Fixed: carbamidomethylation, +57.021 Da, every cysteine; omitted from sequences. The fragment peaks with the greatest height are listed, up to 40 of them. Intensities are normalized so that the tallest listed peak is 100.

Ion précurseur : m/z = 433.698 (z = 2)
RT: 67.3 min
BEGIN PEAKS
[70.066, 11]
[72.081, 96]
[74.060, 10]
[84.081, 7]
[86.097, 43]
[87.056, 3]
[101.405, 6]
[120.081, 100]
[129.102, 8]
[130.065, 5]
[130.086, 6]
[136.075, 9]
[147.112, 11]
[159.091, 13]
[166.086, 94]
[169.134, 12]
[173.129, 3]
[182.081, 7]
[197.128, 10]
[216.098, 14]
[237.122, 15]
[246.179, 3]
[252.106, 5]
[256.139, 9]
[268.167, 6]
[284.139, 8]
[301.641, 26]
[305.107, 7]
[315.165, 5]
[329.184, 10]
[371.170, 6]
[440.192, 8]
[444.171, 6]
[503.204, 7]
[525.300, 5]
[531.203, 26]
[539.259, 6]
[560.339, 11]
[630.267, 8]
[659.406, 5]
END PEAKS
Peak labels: {"y1": 166.086, "y2": 237.122, "b3": 371.170, "b4": 531.203, "b5": 630.267, "a4": 503.204, "int(PW)": 284.139, "int(PWC)": 444.171, "imm. P": 70.066, "imm. V": 72.081, "imm. F": 120.081, "imm. W": 159.091}
Peptide: SPWCVAF
P(correct): 0.90
Formula: C41H55N9O10S | Calculated mass: 865.3793 Da | Cleavages seen: 4 of 6 | Source protein: Multiple inositol polyphosphate phosphatase 1 (PSYICH_LOCUS9251, A0A9P0CY99) | Residues: 469-475 | Precursor neutral mass: 865.381 Da | Termini: one end was not made by the enzyme | Order not fixed by the main ion series: S1-W3

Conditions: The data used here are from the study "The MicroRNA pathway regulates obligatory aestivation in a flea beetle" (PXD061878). Derived from Psylliodes chrysocephalus. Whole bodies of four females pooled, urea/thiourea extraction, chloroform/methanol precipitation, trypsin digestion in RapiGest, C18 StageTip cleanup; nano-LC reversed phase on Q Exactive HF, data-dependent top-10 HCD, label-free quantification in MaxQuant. Experimental condition: material: whole body, adult females (pool of 4). For digestion, trypsin was used. The fragmentation method was HCD.